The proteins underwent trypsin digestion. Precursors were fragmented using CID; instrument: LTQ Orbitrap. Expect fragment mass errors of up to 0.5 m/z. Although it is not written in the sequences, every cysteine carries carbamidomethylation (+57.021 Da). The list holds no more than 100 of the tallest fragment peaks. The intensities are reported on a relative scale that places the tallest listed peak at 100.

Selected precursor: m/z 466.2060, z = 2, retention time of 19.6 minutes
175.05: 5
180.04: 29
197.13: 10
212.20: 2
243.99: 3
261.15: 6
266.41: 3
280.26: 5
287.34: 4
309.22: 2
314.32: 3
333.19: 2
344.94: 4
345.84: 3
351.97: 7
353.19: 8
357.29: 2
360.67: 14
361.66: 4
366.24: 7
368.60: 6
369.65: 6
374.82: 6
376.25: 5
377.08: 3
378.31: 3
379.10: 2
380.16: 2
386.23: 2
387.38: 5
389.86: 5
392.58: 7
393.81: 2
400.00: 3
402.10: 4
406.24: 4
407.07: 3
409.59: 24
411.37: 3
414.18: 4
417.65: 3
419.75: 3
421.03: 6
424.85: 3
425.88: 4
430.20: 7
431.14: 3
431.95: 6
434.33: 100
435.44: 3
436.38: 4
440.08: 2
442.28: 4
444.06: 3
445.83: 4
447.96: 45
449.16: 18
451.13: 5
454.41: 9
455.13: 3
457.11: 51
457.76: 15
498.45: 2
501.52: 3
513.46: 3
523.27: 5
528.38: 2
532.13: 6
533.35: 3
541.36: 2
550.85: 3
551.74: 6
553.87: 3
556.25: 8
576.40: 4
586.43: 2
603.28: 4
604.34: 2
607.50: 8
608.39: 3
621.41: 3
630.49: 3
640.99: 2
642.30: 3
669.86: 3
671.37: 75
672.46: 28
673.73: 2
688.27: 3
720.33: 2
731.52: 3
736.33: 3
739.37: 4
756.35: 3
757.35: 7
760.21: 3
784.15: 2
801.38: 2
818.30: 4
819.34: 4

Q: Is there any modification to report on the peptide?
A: The answer is yes: oxidation on M2 and oxidation on M4.

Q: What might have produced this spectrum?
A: {"LM(ox)DM(ox)FSR": 0.98}

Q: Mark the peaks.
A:
ion	m/z
b2	261.15
b3	376.25
y6(2+) or y3	409.59
precursor-H2O(2+)	457.11
b4	523.27
y5	671.37
y5 13C	672.46
b6-H2O	739.37
b6	757.35

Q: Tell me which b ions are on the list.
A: b2, b3, b4 and b6.

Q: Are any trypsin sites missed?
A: Missed sites: 0.

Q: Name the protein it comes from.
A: Probable eukaryotic initiation factor 4A (Tb10.61.2130, Q388E8), residues 297 to 303.